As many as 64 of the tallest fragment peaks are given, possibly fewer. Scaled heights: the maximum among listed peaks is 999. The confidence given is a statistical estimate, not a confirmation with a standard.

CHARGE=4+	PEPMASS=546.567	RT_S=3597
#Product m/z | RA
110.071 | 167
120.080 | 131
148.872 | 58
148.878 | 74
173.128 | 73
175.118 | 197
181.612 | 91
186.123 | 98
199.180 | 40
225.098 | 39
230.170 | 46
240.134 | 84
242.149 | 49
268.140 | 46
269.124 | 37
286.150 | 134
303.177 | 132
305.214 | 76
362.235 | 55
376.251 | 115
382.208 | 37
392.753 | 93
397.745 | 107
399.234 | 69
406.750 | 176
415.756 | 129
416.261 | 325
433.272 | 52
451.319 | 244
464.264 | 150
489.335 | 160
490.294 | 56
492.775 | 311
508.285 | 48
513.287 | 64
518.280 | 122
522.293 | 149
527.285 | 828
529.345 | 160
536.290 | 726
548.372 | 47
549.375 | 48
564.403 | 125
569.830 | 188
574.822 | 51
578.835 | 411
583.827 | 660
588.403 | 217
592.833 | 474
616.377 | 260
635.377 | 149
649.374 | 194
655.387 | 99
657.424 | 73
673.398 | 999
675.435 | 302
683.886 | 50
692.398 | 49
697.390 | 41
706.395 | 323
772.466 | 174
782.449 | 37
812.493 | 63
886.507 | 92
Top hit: (tmtpro)-ALVSHN(deam)GSLINVGSLLQR (confidence 99%)
Calculated monoisotopic mass: 2182.2395 Da
Intensity explained: 73%
Bonds covered: 17 of 17
From protein: Cell cycle and apoptosis regulator protein 2 (CCAR2, Q8N163)
Measured neutral mass: 2182.239 Da
Residues whose order the peaks leave open: none
Identified fragments: 110.07 imm. H, 175.12 y_1, 225.10 internal SH, 242.15 internal LQ, 286.15 y_2-17, 303.18 y_2, 305.21 tag ion, 376.25 b_1, 397.75 b_5-18^2+, 399.23 y_3-17, 406.75 b_5^2+, 416.26 y_3, 464.26 b_6^2+, 489.34 b_2, 492.78 b_7^2+, 527.29 b_8-18^2+, 529.35 y_4, 536.29 b_8^2+, 583.83 b_9-18^2+, 588.40 b_3, 592.83 b_9^2+, 616.38 y_5, 649.37 b_10^2+, 655.39 y_6-18, 657.42 b_4-18, 673.40 y_6, 675.44 b_4, 697.39 b_11-18^2+, 706.40 b_11^2+, 772.47 y_7, 812.49 b_5, 886.51 y_8

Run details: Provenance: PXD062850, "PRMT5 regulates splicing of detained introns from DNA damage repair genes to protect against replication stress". In terms of species, the sample is from Homo sapiens. The sample: material: Merkel cell carcinoma cells. Peptides were generated by digestion with trypsin. MS2 spectra: HCD, acquired on Orbitrap Eclipse.